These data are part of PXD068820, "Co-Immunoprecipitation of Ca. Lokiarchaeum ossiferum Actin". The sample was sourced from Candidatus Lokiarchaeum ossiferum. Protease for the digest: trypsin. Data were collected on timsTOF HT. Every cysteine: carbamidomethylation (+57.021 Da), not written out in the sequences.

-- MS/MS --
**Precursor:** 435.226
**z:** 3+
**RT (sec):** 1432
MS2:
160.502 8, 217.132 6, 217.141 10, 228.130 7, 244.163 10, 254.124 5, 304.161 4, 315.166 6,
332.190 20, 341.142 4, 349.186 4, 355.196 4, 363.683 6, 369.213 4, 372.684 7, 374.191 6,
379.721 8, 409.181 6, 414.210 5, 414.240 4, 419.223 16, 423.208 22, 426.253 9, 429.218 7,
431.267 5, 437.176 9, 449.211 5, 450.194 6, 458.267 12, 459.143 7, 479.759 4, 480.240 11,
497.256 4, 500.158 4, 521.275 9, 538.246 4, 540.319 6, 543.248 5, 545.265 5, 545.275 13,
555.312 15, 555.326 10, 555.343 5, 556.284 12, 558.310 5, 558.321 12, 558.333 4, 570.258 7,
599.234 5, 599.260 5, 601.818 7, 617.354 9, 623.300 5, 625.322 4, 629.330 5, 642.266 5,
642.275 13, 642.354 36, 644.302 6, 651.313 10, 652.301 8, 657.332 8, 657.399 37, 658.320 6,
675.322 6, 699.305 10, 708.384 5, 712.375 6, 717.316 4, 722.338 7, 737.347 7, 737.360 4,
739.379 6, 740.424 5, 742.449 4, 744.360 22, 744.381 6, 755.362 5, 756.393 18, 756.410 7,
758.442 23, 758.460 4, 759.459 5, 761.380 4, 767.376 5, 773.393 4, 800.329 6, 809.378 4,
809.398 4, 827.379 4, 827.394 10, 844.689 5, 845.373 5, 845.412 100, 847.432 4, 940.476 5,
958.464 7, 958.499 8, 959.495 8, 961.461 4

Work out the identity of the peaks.
315.17 (y(4)-NH3), 332.19 (y(4)), 363.68 (y(8)-H2O^2), 372.68 (y(8)^2), 414.21 (y(9)-H2O^2), 419.22 (y(5)), 423.21 (y(9)^2), 429.22 (precursor-H2O^3), 479.76 (y(10)^2), 545.28 (y(11)^2), 556.28 (y(6)), 601.82 (y(12)^2), 629.33 (b(6)-H2O), 657.33 (y(7)), 744.36 (y(8)), 827.39 (y(9)-H2O), 845.41 (y(9)), 940.48 (y(10)-H2O), 958.50 (y(10)), 959.50 (y(10) isotope)

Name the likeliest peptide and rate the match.
TIMLTSTHSGAGK [99%]

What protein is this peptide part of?
DRTGG domain-containing protein (NEF87_001704, A0ABY6HSH7), residues 4 to 16.